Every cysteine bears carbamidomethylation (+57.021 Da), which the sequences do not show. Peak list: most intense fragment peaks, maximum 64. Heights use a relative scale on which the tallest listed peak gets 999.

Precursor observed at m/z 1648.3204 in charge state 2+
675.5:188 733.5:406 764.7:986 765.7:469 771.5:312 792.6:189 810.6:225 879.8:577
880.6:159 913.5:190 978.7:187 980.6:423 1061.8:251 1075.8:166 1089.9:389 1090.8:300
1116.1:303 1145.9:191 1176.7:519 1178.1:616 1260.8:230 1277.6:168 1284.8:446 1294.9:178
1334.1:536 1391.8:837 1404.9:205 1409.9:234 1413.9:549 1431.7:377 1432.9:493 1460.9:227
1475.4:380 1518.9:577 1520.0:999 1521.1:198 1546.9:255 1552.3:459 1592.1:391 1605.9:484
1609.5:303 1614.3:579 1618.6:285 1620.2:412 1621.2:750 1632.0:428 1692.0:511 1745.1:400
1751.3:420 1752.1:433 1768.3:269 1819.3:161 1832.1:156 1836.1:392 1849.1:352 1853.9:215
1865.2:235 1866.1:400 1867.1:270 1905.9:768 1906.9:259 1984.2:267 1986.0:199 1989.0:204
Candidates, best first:
1. DESLAQQLFDFHNMTGATLSPIDSYLLLR (0.90)
Calculated monoisotopic mass: 3294.6231 Da | Bonds covered: 11 of 28 | Taxon: Staphylococcus aureus | Observed mass: 3294.626 Da
Labelled peaks:
675.5:188 [n/a] 733.5:406 [n/a] 764.7:986 [y6] 765.7:469 [y6 isotope] 771.5:312 [n/a] 792.6:189 [n/a] 810.6:225 [y15++] 879.8:577 [y7]
880.6:159 [y7 isotope] 913.5:190 [n/a] 978.7:187 [n/a] 980.6:423 [n/a] 1061.8:251 [n/a] 1075.8:166 [n/a] 1089.9:389 [y9] 1090.8:300 [y9 isotope]
1116.1:303 [n/a] 1145.9:191 [n/a] 1176.7:519 [y10] 1178.1:616 [n/a] 1260.8:230 [n/a] 1277.6:168 [b11-NH3] 1284.8:446 [n/a] 1294.9:178 [b11]
1334.1:536 [n/a] 1391.8:837 [b25++] 1404.9:205 [n/a] 1409.9:234 [n/a] 1413.9:549 [b12-H2O] 1431.7:377 [b12] 1432.9:493 [n/a] 1460.9:227 [n/a]
1475.4:380 [n/a] 1518.9:577 [y14] 1520.0:999 [n/a] 1521.1:198 [n/a] 1546.9:255 [n/a] 1552.3:459 [n/a] 1592.1:391 [n/a] 1605.9:484 [n/a]
1609.5:303 [n/a] 1614.3:579 [n/a] 1618.6:285 [n/a] 1620.2:412 [y15] 1621.2:750 [n/a] 1632.0:428 [n/a] 1692.0:511 [n/a] 1745.1:400 [n/a]
1751.3:420 [y16] 1752.1:433 [y16 isotope] 1768.3:269 [n/a] 1819.3:161 [n/a] 1832.1:156 [n/a] 1836.1:392 [n/a] 1849.1:352 [n/a] 1853.9:215 [n/a]
1865.2:235 [y17] 1866.1:400 [n/a] 1867.1:270 [n/a] 1905.9:768 [b17] 1906.9:259 [b17 isotope] 1984.2:267 [y18-H2O] 1986.0:199 [n/a] 1989.0:204 [b18-H2O]

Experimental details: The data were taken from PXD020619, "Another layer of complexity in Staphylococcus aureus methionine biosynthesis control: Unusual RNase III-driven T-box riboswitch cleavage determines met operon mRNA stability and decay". The analysed material came from Staphylococcus aureus subsp. aureus str. Newman. The sample: strain: Newman; material: cells; medium: chemically defined medium without methionine; treatment: methionine addition after methionine deprivation; dose: 10 mM methionine. The peptides come from proteins digested with trypsin. Fragment masses are of low resolution, good to about 0.5 m/z.